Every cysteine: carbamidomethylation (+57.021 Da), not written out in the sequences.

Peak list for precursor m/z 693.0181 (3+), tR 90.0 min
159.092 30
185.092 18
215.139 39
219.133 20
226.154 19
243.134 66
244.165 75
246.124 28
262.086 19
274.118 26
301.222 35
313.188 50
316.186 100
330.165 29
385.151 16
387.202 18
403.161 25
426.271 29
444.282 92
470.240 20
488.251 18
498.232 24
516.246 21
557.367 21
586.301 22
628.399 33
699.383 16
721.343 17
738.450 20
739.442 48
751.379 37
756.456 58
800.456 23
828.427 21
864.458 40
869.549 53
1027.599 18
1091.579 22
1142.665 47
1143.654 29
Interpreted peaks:
- 244.165: y2
- 864.458: y7
- 751.379: y6
- 1091.579: y9
- 226.154: y2-H2O
- 1027.599: y9-CH4SO
Assignment: NNGGGSLSEAVNIINM[+15.9949]FVPK [tentative]
Looks chimeric with: IESWLQAIKPSL/2 at m/z 692.90, with y2 219.133, b2 243.134, y3 316.186, b3 330.165, y4 444.282, b4 516.246, y5 557.367, y6 628.399, y7 756.456, b7 828.427, y8 869.549, y10 1142.665

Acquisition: Origin (species): Segatella baroniae B14. Sample conditions: strain: B14; material: cells; medium: M2-B. Proteins were digested with trypsin. Acquired on Q Exactive HF with HCD.